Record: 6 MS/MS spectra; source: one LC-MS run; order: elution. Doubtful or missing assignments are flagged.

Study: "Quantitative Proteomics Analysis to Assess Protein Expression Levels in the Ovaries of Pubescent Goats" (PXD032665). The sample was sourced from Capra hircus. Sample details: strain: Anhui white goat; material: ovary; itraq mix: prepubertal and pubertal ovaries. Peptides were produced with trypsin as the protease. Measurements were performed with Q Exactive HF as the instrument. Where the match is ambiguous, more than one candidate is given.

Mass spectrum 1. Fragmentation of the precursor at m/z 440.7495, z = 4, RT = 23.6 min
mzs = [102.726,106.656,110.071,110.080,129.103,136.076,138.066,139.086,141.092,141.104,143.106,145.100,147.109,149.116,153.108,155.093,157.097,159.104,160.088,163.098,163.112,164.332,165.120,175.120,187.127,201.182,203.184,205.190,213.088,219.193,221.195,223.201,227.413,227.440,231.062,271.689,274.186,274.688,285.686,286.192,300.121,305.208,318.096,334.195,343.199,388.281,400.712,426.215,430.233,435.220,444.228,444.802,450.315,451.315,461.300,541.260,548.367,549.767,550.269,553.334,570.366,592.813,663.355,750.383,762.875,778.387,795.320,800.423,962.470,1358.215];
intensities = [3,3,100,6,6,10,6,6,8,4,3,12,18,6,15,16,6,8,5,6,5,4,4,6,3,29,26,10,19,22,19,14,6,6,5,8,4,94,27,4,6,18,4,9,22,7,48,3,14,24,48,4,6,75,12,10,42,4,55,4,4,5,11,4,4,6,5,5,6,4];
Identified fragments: y1 +K(+304.21) 451.315 | y2 +P 548.367 | y2^2 274.688 | b2 +HK(+304.21) 570.366 | b2^2 285.686 | b3^2 +D 343.199 | b4 +D 800.423 | b4^2 400.712 | b5^2 +S 444.228 | b7^2 +PD 550.269 | b2-17 553.334 | b3-18^2 334.195 | b5-18^2 435.220 | b7-18^2 541.260 | PD internal 213.088 | DD internal 231.062 | K(+304.21)DD internal 663.355 | immonium H 110.071
Best match: HK(+304.21)DDSPDLPK(+304.21)
Probability correct: 99%
Monoisotopic mass: 1758.9726 Da; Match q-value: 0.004

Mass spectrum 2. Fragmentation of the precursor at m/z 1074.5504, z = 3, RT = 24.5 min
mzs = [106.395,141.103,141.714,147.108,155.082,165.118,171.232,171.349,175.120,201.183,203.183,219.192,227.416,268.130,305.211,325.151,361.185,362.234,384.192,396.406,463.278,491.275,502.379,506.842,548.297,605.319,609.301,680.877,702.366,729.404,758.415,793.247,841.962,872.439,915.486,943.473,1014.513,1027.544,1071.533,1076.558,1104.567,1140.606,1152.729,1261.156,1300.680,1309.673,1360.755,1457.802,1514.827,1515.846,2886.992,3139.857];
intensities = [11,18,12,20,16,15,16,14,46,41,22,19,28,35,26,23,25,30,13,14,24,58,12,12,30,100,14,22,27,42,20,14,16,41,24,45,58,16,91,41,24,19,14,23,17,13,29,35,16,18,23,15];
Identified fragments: y1 +R 175.120 | y3 +GE 361.185 | y10 1360.755 | y10^2 680.877 | y11 +P 1457.802 | y11^2 729.404 | y12 +G 1514.827 | y14^2 +PA 841.962 | y19^2 1027.544 | y21^2 +GP 1104.567 | b1 +(+304.21)-G 362.234 | b2 +E 491.275 | b3 +G 548.297 | b4 +G 605.319 | b5 +P 702.366 | b7 +P(+15.99)G 872.439 | b8 +A 943.473 | b9 +A 1014.513 | b10 +G 1071.533 | a2 463.278 | a8 915.486 | GP internal 155.082 | GPP(+15.99) internal 268.130 | GGPP(+15.99) internal 325.151 | intact tag 305.211
Best match: (+304.21)-GEGGPP(+15.99)GAAGPP(+15.99)GGSGPAGPP(+15.99)GP(+15.99)QGVK(+304.21)GER
Probability correct: 70%

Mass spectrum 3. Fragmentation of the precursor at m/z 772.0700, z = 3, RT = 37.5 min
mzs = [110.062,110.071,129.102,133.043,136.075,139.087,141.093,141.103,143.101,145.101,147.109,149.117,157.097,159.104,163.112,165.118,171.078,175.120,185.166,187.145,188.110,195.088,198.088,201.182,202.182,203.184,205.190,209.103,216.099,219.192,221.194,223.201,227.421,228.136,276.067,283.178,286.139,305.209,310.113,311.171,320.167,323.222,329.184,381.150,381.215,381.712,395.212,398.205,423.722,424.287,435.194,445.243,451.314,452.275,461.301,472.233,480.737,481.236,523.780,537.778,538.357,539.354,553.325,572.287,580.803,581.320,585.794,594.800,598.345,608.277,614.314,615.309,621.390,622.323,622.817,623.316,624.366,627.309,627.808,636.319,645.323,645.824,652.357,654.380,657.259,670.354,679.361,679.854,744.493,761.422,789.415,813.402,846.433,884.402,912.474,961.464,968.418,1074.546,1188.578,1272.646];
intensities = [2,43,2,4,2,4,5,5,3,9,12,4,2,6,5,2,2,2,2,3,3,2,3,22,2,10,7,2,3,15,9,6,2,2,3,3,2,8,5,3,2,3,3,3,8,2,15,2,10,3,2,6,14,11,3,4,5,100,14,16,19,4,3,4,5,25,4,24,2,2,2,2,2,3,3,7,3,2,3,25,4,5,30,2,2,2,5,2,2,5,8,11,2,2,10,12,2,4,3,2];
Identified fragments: y1 +K(+304.21) 451.314 | y4 +C(+57.02)N(+0.98)S 813.402 | y5 +V 912.474 | b1 +(+304.21)-F 452.275 | b2 +E 581.320 | b3 +A 652.357 | b4 +H 789.415 | b4^2 395.212 | b5 +G 846.433 | b5^2 423.722 | b6 +D 961.464 | b6^2 481.236 | b7 +I 1074.546 | b7^2 537.778 | b8 +N 1188.578 | b8^2 594.800 | b9^2 +T 645.323 | y4-18^2 398.205 | b6-18^2 472.233 | b8-18^2 585.794 | b9-18^2 636.319 | a1 424.287 | a2 553.325 | a3 624.366 | a4 761.422 | HG internal 195.088 | NT-18 internal 198.088 | AH internal 209.103 | NT internal 216.099 | GDI internal 286.139 | HGD internal 310.113 | AHGD internal 381.150 | immonium H 110.071 | immonium C(cam) 133.043 | intact tag 305.209 | b9^2 M+1 645.824
Best match: (+304.21)-FEAHGDINTIVC(+57.02)N(+0.98)SK(+304.21)
Probability correct: 90%
Monoisotopic mass: 2313.1885 Da

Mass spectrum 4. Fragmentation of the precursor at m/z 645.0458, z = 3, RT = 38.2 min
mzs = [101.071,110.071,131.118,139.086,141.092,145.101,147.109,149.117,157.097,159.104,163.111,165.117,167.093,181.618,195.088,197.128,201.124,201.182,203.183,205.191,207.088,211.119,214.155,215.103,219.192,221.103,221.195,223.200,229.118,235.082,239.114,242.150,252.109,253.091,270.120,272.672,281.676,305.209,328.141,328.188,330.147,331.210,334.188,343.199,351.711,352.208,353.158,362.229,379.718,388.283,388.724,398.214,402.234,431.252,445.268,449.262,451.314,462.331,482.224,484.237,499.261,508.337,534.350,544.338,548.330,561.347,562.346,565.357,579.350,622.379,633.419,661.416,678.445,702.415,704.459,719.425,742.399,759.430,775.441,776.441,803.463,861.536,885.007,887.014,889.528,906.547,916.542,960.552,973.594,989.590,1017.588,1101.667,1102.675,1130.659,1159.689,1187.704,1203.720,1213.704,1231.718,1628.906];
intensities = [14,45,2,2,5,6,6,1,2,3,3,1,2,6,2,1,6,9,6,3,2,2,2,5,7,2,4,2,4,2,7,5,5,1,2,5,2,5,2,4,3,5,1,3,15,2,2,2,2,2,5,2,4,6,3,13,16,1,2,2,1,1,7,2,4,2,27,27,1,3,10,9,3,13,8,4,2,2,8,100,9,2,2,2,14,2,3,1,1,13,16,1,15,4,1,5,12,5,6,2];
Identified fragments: no assignments
Best match: no confident match

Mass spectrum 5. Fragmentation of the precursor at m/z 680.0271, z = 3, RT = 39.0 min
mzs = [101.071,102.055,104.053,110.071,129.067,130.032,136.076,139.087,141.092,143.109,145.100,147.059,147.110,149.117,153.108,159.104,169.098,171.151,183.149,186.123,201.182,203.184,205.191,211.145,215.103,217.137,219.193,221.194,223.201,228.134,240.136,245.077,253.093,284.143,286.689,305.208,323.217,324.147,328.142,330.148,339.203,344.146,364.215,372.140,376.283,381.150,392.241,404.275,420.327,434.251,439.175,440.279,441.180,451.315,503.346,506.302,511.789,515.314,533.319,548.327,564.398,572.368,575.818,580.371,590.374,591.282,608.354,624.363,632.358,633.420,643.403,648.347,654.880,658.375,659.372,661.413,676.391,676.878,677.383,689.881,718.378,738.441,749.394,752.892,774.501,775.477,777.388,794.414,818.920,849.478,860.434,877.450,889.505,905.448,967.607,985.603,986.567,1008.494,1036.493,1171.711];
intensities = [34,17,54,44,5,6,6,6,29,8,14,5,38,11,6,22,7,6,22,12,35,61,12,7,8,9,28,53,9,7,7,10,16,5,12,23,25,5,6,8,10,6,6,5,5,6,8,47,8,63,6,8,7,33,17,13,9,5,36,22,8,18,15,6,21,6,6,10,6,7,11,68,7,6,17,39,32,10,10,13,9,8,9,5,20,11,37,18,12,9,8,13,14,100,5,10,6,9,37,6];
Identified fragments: y1 +K(+304.21) 451.315 | y2 +N(-17.03) 548.327 | y3 +Q 676.391 | y5 +NV 889.505 | b1 +(+304.21)-E 434.251 | b2 +V 533.319 | b3 +D 648.347 | b4 +E 777.388 | b5 +Q 905.448 | b6 +M 1036.493 | y3-18 658.375 | y3-17 659.372 | y11-17^2 794.414 | b2-18 515.314 | a4 749.394 | a5 877.450 | a6 1008.494 | VDE internal 344.146 | immonium Q 101.071 | immonium E 102.055 | immonium M 104.053
Best match: (+304.21)-EVDEQMLNVQN(-17.03)K(+304.21)
Probability correct: 65%
Alternatives: (+304.21)-EVDEQMLNVQ(-17.03)NK(+304.21) (prob. 10%)

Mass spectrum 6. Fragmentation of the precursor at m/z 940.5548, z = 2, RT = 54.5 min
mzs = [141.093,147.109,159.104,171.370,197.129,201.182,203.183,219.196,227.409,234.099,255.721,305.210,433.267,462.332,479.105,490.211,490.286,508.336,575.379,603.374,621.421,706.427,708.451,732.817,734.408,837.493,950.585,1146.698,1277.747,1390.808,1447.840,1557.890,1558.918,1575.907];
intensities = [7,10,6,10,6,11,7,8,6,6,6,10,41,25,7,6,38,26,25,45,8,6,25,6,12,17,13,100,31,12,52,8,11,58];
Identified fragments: no assignments
Best match: unknown